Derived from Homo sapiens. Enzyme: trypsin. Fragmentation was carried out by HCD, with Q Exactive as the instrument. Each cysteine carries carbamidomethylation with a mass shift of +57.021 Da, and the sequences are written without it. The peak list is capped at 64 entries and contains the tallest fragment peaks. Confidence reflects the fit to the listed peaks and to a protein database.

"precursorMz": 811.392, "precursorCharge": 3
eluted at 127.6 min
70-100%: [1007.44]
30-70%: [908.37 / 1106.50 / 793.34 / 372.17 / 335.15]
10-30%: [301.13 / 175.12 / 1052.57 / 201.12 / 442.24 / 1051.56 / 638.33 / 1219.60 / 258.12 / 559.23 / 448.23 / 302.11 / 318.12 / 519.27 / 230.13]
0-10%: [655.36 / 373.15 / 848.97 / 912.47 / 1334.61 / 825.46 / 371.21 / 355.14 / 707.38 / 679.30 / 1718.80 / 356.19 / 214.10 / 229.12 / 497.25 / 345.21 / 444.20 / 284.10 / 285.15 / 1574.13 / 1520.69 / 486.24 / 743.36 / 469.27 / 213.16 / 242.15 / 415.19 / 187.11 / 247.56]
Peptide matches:
- WNAVALWAWDIVVDNCAICR | almost certain, 99%
PTMs: only the fixed ones; Formula: C110H162N30O29S2; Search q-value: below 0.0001; Protein: E3 ubiquitin-protein ligase RBX1 (RBX1, P62877); Location: 27-46; Order taken from the database: W1-N2, V4-L6, W7-A8
Interpreted peaks: y1 at 175.12; int(DI-CO) at 201.12; int(IV) at 213.16; int(DI) at 229.12; int(WA-CO) at 230.13; int(AVA) at 242.15; int(WA) at 258.12; b2-NH3 at 284.10; int(NAV) at 285.15; b2 at 301.13; int(WD) at 302.11; y2-NH3 at 318.12; y2 at 335.15; b3-NH3 at 355.14; int(NAVA) at 356.19; int(ALW) at 371.21; b3 at 372.17; int(AWD) at 373.15; int(WDI) at 415.19; int(ALWA) at 442.24; int(WAW) at 444.20; y3 at 448.23; y4 at 519.27; int(WAWD) at 559.23; b6-NH3 at 638.33; b6 at 655.36; y5 at 679.30; y6 at 793.34; y7 at 908.37; b8 at 912.47; y8 at 1007.44; y9 at 1106.50; y10 at 1219.60; y11 at 1334.61; y12 at 1520.69